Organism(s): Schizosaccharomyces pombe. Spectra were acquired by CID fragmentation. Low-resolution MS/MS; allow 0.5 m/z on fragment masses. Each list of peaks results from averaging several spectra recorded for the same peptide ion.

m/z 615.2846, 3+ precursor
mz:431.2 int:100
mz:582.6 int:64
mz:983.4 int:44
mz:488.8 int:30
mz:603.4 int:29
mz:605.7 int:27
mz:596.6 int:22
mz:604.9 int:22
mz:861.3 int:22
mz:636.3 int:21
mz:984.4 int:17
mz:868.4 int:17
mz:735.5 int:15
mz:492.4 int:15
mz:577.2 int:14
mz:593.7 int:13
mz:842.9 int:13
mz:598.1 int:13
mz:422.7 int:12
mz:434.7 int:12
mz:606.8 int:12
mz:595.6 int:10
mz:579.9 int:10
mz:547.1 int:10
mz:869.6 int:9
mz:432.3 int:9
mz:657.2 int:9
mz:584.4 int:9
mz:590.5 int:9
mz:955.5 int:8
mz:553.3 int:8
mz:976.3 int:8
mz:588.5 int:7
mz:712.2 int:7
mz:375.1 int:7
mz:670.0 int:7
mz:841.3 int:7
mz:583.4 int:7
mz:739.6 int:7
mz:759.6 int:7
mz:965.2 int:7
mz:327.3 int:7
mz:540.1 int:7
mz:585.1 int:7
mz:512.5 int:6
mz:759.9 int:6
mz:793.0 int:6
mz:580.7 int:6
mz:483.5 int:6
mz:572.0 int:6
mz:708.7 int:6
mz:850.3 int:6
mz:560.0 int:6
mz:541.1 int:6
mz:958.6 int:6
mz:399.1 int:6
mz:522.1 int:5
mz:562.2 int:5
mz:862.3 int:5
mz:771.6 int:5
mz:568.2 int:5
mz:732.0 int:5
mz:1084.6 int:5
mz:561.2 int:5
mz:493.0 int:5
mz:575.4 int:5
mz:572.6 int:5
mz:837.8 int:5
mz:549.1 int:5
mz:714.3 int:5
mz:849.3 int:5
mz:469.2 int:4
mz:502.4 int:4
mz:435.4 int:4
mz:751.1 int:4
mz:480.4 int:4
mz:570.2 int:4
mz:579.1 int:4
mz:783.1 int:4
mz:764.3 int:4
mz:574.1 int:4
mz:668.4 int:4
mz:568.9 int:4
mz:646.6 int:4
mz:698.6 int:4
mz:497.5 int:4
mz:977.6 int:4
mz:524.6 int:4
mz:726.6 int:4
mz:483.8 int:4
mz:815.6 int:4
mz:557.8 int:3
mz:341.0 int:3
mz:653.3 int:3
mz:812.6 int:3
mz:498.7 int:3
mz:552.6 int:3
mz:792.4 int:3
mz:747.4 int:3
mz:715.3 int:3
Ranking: {"GIRPEWEDPQNM(ox)NGGK": 0.99}
PTMs: oxidation on M12
Molecular formula: C77H118N24O27S
Calculated mass: 1842.8319 Da
Matched intensity: 40%
From protein: Eukaryotic translation initiation factor 4E-2 (tif452, O74743)
Protein's organism: Schizosaccharomyces pombe
Annotated peaks: y4 = 375.1, y5 = 522.1, y6 = 636.3, y7 = 764.3, y8 = 861.3, y8++ = 431.2, y9 = 976.3, y9++ = 488.8, b3 = 327.3, b7 = 868.4, b7++ = 434.7, b8 = 983.4, b8++ = 492.4, b10++ = 604.9, b12++ = 735.5, b5 or y10++ = 553.3, y15+++ or b10-NH3++ = 596.6, y8 iso1 = 862.3, b7 iso1 = 869.6, b8 iso1 = 984.4